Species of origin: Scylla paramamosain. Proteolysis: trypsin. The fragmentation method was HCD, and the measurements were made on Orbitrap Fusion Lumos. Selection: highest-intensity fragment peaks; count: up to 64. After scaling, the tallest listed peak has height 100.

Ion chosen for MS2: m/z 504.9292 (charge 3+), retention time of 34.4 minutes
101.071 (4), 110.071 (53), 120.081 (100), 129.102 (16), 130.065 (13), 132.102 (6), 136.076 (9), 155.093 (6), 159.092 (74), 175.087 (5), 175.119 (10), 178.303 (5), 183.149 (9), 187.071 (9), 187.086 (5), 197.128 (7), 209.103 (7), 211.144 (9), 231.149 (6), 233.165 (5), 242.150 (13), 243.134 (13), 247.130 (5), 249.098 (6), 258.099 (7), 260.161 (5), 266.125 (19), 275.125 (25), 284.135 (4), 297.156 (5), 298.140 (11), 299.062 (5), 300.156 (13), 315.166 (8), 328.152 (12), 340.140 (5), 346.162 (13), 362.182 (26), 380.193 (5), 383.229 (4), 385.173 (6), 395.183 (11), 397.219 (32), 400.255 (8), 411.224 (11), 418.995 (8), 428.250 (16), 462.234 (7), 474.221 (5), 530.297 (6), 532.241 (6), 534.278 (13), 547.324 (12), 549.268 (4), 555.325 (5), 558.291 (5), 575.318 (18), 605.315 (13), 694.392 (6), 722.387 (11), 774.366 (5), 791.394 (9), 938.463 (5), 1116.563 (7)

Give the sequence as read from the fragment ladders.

The precursor is at m/z 504.9292, its charge is 3+, and its neutral mass is 1511.766 Da.

For the y series, read from the C-terminus and start from water plus a proton (19.018):
y1 132.102: +113.084 = L/I
y2 260.161: +128.059 = Q
y3 397.219: +137.058 = H
y4 534.278: +137.059 = H
y5 605.315: +71.037 = A
y6 791.394: +186.079 = W
y7 938.463: +147.069 = F
From the final y ion to the whole peptide (MH+): 574.31 = residues not identified by this step

In the b series, reading runs from the N-terminus and begins at a proton (1.007):
b ion 315.166: +314.159 = a gap (could be K + W, in either order)
b ion 428.250: +113.084 = L/I
b ion 575.318: +147.068 = F
b ion 722.387: +147.069 = F
b ion 1116.563: +394.176 = residues not identified by this step
Subtracting water and the last b ion from MH+: 378.20 = residues not identified by this step

Sequence with mass gaps: <314.159>LFFWAHHQL. L is written for L/I.

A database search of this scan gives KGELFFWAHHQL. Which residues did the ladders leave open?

KGE accounts for the 314.159 gap (calc. 314.159).
Total: 1511.767 Da calculated, 1511.766 Da from the precursor.

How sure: 99%
Assigned peaks: imm F at 120.081, imm W at 159.092, imm H at 110.071, y3 at 397.219, internal HH at 275.125, internal HQ at 266.125, b5 at 575.318, b4 at 428.250, y2-NH3 at 243.134, internal GEL at 300.156, y2-H2O at 242.150, y4 at 534.278, internal AHH at 346.162, y5 at 605.315, a5 at 547.324, b3-NH3 at 298.140, b6 at 722.387, internal WAH at 395.183, b4-NH3 at 411.224, internal GE at 187.071, y6 at 791.394, b3 at 315.166, a4 at 400.255, y11+++ at 462.234, b9 at 1116.563, internal AH at 209.103, a6 at 694.392, y1 at 132.102, internal WAHH at 532.241, internal AHHQ at 474.221, b5-NH3 at 558.291, internal HH-CO at 247.130, y3-NH3 at 380.193, y7 at 938.463, b3-H2O at 297.156, y6-NH3 at 774.366, y2 at 260.161, imm Q at 101.071